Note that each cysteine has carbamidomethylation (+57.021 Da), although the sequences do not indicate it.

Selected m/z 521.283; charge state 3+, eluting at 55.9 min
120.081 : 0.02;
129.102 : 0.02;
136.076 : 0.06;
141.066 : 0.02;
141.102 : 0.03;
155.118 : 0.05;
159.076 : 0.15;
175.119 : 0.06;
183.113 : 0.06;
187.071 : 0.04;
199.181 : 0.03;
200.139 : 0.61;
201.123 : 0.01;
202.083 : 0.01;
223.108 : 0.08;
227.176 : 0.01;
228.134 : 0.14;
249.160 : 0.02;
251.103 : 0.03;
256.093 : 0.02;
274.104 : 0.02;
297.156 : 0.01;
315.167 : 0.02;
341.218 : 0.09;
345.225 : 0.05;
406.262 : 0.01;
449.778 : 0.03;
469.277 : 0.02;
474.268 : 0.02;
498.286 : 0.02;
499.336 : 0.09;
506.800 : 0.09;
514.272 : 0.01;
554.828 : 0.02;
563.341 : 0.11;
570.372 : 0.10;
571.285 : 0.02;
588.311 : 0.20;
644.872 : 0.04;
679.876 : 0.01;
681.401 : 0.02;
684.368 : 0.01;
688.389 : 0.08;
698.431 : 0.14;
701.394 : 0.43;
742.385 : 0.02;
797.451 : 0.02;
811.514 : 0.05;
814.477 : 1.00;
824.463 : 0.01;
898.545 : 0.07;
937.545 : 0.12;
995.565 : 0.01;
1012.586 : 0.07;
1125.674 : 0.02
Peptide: DASYLNSLQAPVKR [0.99]
Mods: none | Formula: C68H112N20O22 | Theoretical neutral mass: 1560.8260 Da | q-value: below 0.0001 | Observed mass: 1560.827 Da | Residues the ladder does not order: D1-A2, P11-K13
Assigned peaks: 136.076 -> Imm-Y; 159.076 -> a2; 175.119 -> y1; 187.071 -> b2; 256.093 -> b3-H2O; 274.104 -> b3; 297.156 -> internal QAP; 315.167 -> internal LNS; 406.262 -> y7++; 449.778 -> y8++; 498.286 -> y9-NH3++; 499.336 -> y4; 506.800 -> y9++; 554.828 -> y10-NH3++; 563.341 -> y10++; 570.372 -> y5; 644.872 -> y11++; 679.876 -> y12-NH3++; 681.401 -> y6-NH3; 688.389 -> y12++; 698.431 -> y6; 811.514 -> y7; 898.545 -> y8; 995.565 -> y9-NH3; 1012.586 -> y9; 1125.674 -> y10
Probable co-eluting peptide: NILLNEGIR/2 at m/z 521.31, with 228.134 -> b2; 341.218 -> b3; 345.225 -> y3; 474.268 -> y4; 588.311 -> y5; 701.394 -> y6; 814.477 -> y7

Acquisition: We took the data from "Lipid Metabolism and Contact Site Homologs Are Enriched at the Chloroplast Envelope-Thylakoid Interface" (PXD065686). The sample material stems from Lathyrus oleraceus. Experimental condition: material: chloroplast membrane fraction; extract: sucrose gradient membrane fraction, in-gel tryptic digest. Peptides were generated by digestion with trypsin. The peptides were measured on Orbitrap Eclipse.